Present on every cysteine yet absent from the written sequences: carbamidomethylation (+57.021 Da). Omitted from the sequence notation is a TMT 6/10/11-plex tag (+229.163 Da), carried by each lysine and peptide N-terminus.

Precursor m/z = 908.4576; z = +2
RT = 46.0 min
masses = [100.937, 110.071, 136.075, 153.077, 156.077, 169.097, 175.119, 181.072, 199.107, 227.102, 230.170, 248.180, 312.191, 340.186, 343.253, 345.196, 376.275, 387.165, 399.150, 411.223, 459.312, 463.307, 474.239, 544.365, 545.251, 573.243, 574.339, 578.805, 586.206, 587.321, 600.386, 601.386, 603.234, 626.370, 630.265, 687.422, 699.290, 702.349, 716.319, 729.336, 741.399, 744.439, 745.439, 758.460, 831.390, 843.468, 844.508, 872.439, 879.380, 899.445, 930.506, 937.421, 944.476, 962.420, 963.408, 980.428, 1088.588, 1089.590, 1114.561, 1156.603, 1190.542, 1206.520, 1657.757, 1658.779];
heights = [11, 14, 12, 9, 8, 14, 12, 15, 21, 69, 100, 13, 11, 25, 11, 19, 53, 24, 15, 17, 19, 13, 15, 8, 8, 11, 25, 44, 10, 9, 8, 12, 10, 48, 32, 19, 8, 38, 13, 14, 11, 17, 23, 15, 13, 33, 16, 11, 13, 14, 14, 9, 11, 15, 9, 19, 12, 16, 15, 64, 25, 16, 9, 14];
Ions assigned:
mz,ion
376.275,y1
463.307,y2
626.370,y3
741.399,y4
872.439,y5
1114.561,y7
345.196,b1
474.239,b2
587.321,b3
702.349,b4
831.390,b5
944.476,b6
1190.542,b8
899.445,prec-H2O++
136.075,imm Y
230.170,tag ion
First choice: DELN[Deamidated]ELMDYSK
Assignment confidence: 99%
Modifications: deamidation on N4 | Monoisotopic mass: 1814.9014 Da | Precursor mass error: -0.4 ppm | Backbone bonds with an ion: 10 of 10 | From protein: Adenylosuccinate lyase (DQK91_02565, A0A6P1ZM09) | Position in protein: 421-431 | Measured neutral mass: 1814.901 Da | Residues the ladder does not order: none

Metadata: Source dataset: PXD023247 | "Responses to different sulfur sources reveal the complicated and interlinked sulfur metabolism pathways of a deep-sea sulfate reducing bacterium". Sample: Oceanidesulfovibrio marinus. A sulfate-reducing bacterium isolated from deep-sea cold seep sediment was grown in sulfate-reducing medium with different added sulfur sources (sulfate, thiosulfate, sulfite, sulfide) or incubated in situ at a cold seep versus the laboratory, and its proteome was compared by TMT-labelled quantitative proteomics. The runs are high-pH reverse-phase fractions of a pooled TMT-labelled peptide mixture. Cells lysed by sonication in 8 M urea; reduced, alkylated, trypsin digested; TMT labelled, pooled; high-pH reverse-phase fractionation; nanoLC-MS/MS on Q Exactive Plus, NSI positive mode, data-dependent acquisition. Experimental condition: run type: fraction series; strain: CS1; material: cells. Proteins were cut into peptides with trypsin. Fragmentation was carried out by HCD, with Q Exactive Plus as the instrument.